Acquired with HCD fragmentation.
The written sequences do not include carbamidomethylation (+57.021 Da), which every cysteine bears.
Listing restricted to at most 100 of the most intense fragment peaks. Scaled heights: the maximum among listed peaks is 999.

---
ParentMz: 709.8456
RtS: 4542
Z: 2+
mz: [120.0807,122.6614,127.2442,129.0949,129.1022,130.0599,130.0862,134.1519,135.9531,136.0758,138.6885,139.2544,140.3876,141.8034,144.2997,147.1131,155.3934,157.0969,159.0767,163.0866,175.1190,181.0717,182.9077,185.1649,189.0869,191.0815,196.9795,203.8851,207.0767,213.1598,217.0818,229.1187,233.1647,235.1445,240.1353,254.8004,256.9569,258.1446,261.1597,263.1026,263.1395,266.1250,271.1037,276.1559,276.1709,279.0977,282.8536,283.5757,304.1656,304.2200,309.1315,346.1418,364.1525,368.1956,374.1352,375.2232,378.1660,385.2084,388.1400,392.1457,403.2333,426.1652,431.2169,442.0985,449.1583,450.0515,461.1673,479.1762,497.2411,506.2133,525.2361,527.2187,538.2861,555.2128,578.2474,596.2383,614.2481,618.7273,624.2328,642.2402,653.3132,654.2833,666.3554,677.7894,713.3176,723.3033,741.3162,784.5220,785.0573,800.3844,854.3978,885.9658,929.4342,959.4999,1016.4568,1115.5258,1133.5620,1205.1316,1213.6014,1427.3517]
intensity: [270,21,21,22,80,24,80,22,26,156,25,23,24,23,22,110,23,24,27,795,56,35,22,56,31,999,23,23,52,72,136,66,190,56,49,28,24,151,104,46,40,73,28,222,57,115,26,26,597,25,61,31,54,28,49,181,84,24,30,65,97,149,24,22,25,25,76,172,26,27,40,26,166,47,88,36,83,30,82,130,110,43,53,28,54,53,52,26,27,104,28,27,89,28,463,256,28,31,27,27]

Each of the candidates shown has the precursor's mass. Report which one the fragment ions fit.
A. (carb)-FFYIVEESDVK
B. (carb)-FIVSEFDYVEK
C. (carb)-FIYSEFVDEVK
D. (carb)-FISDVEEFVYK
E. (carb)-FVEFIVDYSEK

B; (carb)-FIVSEFDYVEK. The number of matched b and y ions is 2 for A, 12 for B, 6 for C, 4 for D and 3 for E.

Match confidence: 99%
Explained peaks:
ion	m/z
imm F	120.0807
y1-18	129.1022
y1-17	130.0862
imm Y	136.0758
y1	147.1131
a1	163.0866
int. IV-28	185.1649
int. SE-28	189.0869
b1	191.0815
int. IV	213.1598
int. SE	217.0818
int. VE	229.1187
int. YV-28	235.1445
y2-18	258.1446
int. FD	263.1026
int. YV	263.1395
y2	276.1559
a2	276.1709
int. DY	279.0977
b2	304.1656
int. SEF-18	346.1418
int. SEF	364.1525
int. EFD-18	374.1352
y3	375.2232
int. DYV	378.1660
int. EFD	392.1457
b3	403.2333
int. FDY	426.1652
int. SEFD	479.1762
int. FDYV	525.2361
y4	538.2861
int. EFDY	555.2128
y5	653.3132
y6	800.3844
y7	929.4342
y8	1016.4568
y9	1115.5258